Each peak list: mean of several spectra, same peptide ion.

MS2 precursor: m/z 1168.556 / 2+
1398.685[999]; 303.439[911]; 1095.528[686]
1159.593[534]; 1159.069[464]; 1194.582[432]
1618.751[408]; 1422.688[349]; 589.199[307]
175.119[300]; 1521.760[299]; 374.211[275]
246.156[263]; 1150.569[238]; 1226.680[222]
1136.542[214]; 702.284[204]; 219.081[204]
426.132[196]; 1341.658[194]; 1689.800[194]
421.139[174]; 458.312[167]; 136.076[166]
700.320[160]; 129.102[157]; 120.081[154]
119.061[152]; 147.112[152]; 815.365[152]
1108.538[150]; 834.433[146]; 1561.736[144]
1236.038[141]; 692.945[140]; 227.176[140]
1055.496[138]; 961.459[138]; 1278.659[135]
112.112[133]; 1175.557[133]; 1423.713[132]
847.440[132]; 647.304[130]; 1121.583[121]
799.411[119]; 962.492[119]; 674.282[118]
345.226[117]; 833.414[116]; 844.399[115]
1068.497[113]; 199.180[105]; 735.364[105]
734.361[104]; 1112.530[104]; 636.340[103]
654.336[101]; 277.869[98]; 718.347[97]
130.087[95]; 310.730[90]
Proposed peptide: LLM[Oxidation]ASDAGYGFVC[Carbamidomethyl]TFNDLVAR 99%
Modified residues: oxidation on M3 and carbamidomethylation on C13
Molecular formula: C103H158N26O32S2
Calculated monoisotopic mass: 2335.0977 Da
Bonds covered: 14 of 20
From protein: DNA topoisomerase 4 subunit A (parC, P0AFI2)
Protein's organism: Escherichia coli
Fragment annotation: imm(F) at 120.081; imm(Y) at 136.076; y1 at 175.119; a2 at 199.180; internal M[Oxidation]A at 219.081; b2 at 227.176; y2 at 246.156; y3 at 345.226; b3 at 374.211; internal M[Oxidation]ASD at 421.139; y4 at 458.312; b6 at 647.304; b7-H2O at 700.320; b7 at 718.347; y7 at 834.433; y19^2 at 1055.496; y9 at 1095.528; y10 at 1194.582; y11 at 1341.658; y12 at 1398.685; y13 at 1561.736; y14 at 1618.751; y15 at 1689.800

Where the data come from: Sample species: Escherichia coli. Peptides were fragmented with HCD.